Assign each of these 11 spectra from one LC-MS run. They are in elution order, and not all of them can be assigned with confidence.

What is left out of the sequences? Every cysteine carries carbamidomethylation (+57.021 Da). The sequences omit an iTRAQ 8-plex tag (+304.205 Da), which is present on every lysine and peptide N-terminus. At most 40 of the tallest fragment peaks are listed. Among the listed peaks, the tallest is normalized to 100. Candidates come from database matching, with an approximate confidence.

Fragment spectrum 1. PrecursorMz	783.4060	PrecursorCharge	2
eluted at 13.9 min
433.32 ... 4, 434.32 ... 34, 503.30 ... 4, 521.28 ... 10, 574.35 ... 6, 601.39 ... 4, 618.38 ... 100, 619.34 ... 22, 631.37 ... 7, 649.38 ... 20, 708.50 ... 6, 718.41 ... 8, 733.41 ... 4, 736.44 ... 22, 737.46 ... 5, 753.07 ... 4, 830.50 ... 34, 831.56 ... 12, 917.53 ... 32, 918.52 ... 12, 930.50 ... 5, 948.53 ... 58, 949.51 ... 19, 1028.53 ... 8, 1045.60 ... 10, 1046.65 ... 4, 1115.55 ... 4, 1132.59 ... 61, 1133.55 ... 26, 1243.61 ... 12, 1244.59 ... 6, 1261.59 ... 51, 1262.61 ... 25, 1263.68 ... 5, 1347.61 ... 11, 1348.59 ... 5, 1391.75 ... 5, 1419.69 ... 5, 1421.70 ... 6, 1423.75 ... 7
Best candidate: ESQSPDTTIQR [almost certain]
Elemental formula: C57[13C]7H108N19[15N]O25
Assigned peaks: 434.32: b(1); 503.30: b(2)-H2O; 521.28: b(2); 601.39: y(5)-NH3; 618.38: y(5); 619.34: y(5) M+1; 631.37: b(3)-H2O; 649.38: b(3); 708.50: a(4); 718.41: b(4)-H2O; 733.41: y(6); 736.44: b(4); 737.46: b(4) M+1; 830.50: y(7); 831.56: y(7) M+1; 917.53: y(8); 918.52: y(8) M+1; 930.50: b(6)-H2O; 948.53: b(6); 949.51: b(6) M+1; 1028.53: y(9)-NH3; 1045.60: y(9); 1046.65: y(9) M+1; 1115.55: y(10)-NH3; 1132.59: y(10); 1263.68: b(9); 1391.75: b(10)

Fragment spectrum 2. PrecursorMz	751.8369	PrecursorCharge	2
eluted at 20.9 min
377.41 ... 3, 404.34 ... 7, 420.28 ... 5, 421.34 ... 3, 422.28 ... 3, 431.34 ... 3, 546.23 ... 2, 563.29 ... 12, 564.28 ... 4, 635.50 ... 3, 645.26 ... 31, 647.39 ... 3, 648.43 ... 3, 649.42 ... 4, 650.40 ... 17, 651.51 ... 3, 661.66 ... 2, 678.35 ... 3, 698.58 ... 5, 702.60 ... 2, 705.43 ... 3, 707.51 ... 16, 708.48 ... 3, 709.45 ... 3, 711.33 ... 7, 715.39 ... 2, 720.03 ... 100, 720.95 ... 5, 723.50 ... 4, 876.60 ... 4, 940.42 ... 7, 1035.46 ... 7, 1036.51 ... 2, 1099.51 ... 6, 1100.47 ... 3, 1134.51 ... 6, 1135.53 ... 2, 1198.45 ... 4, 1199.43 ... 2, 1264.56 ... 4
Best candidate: VNCM[Oxidation]DCLDR [highly likely]
Elemental formula: C51[13C]7H99N18[15N]O21S3
Assigned peaks: 404.34: b(1); 546.23: y(4)-NH3; 563.29: y(4); 564.28: y(4) M+1; 650.40: a(3); 940.42: b(5); 1099.51: y(8); 1100.47: b(6)

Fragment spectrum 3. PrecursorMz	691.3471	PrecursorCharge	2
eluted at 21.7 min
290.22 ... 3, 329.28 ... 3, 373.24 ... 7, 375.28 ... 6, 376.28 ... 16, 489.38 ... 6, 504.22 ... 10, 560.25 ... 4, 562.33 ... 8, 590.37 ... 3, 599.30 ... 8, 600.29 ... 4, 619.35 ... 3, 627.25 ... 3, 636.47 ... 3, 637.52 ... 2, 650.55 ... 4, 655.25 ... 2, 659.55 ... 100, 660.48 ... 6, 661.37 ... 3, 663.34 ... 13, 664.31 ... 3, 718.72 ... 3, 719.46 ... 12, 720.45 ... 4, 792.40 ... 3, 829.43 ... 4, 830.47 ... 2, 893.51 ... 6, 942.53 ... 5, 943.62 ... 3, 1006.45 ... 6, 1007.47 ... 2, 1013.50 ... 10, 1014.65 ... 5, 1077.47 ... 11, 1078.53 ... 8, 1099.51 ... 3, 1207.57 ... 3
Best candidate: ALTEPM[Oxidation]EDR [almost certain]
Elemental formula: C50[13C]7H96N15[15N]O21S
Assigned peaks: 290.22: y(2); 376.28: b(1); 489.38: b(2); 504.22: y(8)^2; 562.33: a(3); 590.37: b(3); 663.34: y(5); 664.31: y(5) M+1; 719.46: b(4); 720.45: b(4) M+1; 792.40: y(6); 893.51: y(7); 1006.45: y(8); 1007.47: y(8) M+1; 1207.57: b(8)

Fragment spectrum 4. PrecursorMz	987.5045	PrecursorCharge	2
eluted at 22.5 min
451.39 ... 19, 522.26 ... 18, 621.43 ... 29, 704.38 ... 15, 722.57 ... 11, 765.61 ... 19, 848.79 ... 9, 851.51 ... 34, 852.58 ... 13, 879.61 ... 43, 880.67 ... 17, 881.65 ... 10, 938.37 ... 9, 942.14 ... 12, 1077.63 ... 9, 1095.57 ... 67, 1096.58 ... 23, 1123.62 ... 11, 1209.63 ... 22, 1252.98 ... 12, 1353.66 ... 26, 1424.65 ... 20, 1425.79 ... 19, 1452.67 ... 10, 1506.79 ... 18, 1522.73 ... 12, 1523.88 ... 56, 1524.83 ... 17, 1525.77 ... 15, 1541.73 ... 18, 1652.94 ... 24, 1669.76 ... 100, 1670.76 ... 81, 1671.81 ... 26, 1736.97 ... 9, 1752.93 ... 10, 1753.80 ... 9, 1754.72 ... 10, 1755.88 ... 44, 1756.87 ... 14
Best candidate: GCVTEEDNTNVK [almost certain]
Elemental formula: C67[13C]14H136N22[15N]2O30S
Assigned peaks: 451.39: y(1); 522.26: b(2); 621.43: b(3); 704.38: b(4)-H2O; 722.57: b(4); 765.61: y(4); 851.51: b(5); 852.58: b(5) M+1; 879.61: y(5); 880.67: y(5) M+1; 1077.63: b(7)-H2O; 1095.57: b(7); 1096.58: b(7) M+1; 1123.62: y(7); 1209.63: b(8); 1353.66: y(9); 1424.65: b(10); 1425.79: b(10) M+1; 1506.79: b(11)-NH3; 1523.88: b(11); 1524.83: b(11) M+1

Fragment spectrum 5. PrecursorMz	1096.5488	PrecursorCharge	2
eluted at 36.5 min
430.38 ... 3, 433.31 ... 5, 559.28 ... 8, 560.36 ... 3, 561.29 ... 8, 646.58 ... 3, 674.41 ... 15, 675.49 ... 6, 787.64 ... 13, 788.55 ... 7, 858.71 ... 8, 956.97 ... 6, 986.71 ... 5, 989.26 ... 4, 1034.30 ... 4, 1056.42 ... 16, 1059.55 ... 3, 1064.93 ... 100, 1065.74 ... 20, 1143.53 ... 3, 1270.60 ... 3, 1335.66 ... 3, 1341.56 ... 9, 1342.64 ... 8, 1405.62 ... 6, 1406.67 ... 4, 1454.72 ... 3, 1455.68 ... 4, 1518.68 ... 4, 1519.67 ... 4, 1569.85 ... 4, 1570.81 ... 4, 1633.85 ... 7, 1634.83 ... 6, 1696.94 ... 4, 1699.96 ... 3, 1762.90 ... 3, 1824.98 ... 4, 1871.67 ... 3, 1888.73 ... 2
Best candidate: QQLIAQM[Oxidation]QQEDEGRPT [almost certain]
Elemental formula: C83[13C]7H150N27[15N]O33S
Assigned peaks: 430.38: y(4); 433.31: b(1); 559.28: y(5); 560.36: y(5) M+1; 561.29: b(2); 646.58: a(3); 674.41: b(3) or y(6); 787.64: b(4); 788.55: b(4) M+1; 858.71: b(5); 986.71: b(6); 1059.55: y(9); 1405.62: y(12); 1406.67: y(12) M+1; 1633.85: b(11); 1634.83: b(11) M+1; 1762.90: b(12)

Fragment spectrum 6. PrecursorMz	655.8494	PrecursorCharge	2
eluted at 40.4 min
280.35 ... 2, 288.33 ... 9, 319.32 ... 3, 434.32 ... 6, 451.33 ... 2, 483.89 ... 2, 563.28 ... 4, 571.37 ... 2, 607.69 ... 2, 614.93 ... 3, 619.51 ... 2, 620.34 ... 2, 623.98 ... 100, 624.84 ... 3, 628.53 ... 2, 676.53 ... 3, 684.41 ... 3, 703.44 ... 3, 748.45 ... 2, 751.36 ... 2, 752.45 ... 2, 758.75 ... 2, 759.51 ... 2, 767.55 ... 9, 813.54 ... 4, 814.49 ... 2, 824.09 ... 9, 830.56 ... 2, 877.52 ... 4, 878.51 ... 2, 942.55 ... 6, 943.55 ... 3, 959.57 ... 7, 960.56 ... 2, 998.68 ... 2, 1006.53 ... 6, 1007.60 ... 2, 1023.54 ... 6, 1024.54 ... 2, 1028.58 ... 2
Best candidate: EELM[Oxidation]AELR [highly likely]
Elemental formula: C48[13C]7H95N14[15N]O19S
Assigned peaks: 288.33: y(2); 434.32: b(1); 563.28: b(2); 676.53: b(3); 748.45: y(6); 877.52: y(7); 878.51: y(7) M+1; 1006.53: b(6)-NH3; 1007.60: b(6)-NH3 M+1; 1023.54: b(6); 1024.54: b(6) M+1

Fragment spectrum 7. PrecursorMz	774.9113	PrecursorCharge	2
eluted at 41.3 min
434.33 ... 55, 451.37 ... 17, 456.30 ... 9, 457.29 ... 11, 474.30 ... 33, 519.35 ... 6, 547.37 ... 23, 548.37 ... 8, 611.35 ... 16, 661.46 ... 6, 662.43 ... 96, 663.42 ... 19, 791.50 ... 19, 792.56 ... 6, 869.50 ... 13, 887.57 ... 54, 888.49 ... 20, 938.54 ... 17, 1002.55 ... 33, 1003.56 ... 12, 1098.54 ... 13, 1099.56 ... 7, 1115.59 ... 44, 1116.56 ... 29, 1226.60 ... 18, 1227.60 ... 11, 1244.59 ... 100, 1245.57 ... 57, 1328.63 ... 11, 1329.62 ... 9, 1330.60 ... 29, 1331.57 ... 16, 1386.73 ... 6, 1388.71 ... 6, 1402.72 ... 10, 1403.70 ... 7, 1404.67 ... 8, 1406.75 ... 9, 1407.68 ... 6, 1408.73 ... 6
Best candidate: EIDEFCK [almost certain]
Elemental formula: C54[13C]14H109N15[15N]2O21S
Assigned peaks: 434.33: b(1); 451.37: y(1); 519.35: a(2); 547.37: b(2); 548.37: b(2) M+1; 611.35: y(2); 662.43: b(3); 663.42: b(3) M+1; 791.50: b(4); 792.56: b(4) M+1; 869.50: y(4)-H2O; 887.57: y(4); 888.49: y(4) M+1; 938.54: b(5); 1002.55: y(5); 1003.56: y(5) M+1; 1098.54: b(6); 1099.56: b(6) M+1; 1115.59: y(6); 1116.56: y(6) M+1

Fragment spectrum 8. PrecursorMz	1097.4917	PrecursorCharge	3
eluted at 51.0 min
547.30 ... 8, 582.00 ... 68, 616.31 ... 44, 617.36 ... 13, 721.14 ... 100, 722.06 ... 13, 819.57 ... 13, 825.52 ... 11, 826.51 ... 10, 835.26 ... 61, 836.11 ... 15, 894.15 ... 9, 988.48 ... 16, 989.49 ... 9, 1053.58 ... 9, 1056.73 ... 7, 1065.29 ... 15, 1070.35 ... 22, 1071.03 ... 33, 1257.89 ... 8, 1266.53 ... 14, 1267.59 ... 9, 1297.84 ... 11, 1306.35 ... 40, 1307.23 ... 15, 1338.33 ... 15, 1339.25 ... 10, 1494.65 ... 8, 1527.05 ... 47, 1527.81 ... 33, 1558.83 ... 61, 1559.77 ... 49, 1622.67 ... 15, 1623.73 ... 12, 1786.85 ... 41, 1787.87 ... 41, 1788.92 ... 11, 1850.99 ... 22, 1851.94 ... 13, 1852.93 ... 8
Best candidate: RSAAEM[Oxidation]YGSSFDLDYDFQRDYYDR [highly likely]
Elemental formula: C137[13C]7H204N37[15N]O49S
Assigned peaks: 582.00: y(8)^2; 616.31: y(4); 617.36: y(4) M+1; 721.14: y(10)^2; 819.57: b(5); 835.26: y(12)^2; 1065.29: b(16)^2; 1338.33: b(20)^2; 1558.83: b(23)^2; 1622.67: b(12); 1623.73: b(12) M+1; 1850.99: b(14); 1851.94: b(14) M+1

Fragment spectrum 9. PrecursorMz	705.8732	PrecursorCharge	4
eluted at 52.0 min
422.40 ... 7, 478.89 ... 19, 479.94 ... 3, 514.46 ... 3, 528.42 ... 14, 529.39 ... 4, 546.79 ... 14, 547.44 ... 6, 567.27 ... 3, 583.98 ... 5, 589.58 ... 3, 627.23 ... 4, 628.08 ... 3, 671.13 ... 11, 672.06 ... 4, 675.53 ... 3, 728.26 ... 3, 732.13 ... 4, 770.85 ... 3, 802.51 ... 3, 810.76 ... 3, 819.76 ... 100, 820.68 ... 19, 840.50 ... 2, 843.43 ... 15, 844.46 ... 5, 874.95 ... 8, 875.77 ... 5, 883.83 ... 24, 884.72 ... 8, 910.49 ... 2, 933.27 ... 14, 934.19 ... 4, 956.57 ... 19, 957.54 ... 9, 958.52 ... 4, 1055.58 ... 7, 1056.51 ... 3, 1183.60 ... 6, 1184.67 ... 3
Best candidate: DM[Oxidation]M[Oxidation]ELVQPSISGVDLDKFR [highly likely]
Elemental formula: C108[13C]14H202N30[15N]2O39S2
Assigned peaks: 478.89: b(5)^2; 528.42: b(6)^2; 546.79: y(12)^3; 567.27: b(2); 671.13: y(9)^2; 675.53: b(9)-H2O^2; 819.76: y(12)^2; 843.43: b(4); 844.46: b(4) M+1; 874.95: y(13)-H2O^2 or y(13)-NH3^2; 883.83: y(13)^2; 933.27: y(14)^2; 956.57: b(5); 957.54: b(5) M+1; 1055.58: b(6); 1056.51: b(6) M+1; 1183.60: b(7); 1184.67: b(7) M+1

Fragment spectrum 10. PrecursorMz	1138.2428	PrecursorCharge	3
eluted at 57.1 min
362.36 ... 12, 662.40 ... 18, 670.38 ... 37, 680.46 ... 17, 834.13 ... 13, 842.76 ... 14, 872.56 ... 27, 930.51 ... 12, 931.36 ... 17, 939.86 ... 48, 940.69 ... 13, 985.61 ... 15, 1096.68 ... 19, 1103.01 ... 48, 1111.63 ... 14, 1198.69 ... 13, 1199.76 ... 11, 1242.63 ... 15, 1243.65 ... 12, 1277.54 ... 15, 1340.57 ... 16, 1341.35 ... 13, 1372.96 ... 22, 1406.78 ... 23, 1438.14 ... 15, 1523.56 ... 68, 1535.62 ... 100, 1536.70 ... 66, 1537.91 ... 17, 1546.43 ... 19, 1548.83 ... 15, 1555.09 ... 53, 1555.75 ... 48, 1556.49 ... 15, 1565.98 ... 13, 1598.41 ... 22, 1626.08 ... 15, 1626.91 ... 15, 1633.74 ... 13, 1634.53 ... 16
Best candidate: GGGSGGGGTQGAEEEPPPPLQAVLVADSFDRR [about even]
Assigned peaks: 362.36: b(1); 662.40: y(5)-H2O; 680.46: y(5); 842.76: y(15)^2; 930.51: y(17)-H2O^2; 939.86: y(17)^2; 1277.54: b(13); 1340.57: y(25)^2; 1406.78: b(14); 1535.62: b(15); 1536.70: b(15) M+1

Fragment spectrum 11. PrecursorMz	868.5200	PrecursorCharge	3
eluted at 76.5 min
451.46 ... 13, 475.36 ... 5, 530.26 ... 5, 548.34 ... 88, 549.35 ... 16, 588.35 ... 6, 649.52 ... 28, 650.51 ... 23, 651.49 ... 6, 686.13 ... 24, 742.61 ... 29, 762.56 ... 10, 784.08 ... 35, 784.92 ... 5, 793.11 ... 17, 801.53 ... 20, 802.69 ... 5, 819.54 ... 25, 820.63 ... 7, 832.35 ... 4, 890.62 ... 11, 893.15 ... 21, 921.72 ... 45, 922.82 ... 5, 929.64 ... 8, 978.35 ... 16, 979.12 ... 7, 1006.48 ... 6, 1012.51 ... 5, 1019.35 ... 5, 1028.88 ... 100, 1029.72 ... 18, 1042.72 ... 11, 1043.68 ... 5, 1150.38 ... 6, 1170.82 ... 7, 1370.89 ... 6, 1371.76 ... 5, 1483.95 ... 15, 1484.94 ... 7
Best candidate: AVILDLLQEALTEAGLTPK [almost certain]
Elemental formula: C104[13C]14H203N27[15N]2O35
Assigned peaks: 451.46: y(1); 475.36: b(2); 548.34: y(2); 549.35: y(2) M+1; 588.35: b(3); 649.52: y(3); 686.13: b(10)^2; 742.61: b(11)^2; 762.56: y(4); 784.08: b(12)-H2O^2; 793.11: b(12)^2; 801.53: y(5)-H2O; 802.69: y(5)-H2O M+1; 819.54: y(5); 820.63: y(5) M+1; 890.62: y(6); 893.15: b(14)^2; 921.72: b(15)^2; 929.64: b(6); 978.35: b(16)^2; 1028.88: b(17)^2; 1042.72: b(7); 1043.68: b(7) M+1; 1170.82: b(8); 1370.89: b(10); 1371.76: b(10) M+1; 1483.95: b(11); 1484.94: b(11) M+1

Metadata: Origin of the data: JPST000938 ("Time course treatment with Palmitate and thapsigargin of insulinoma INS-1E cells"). The sample under study is from Rattus rattus. Sample conditions: material: INS-1E insulinoma cells; strain: INS-1E. Proteins were digested with trypsin. Run on LTQ Orbitrap Velos, fragmented with CID. Fragment tolerance: 0.5 m/z.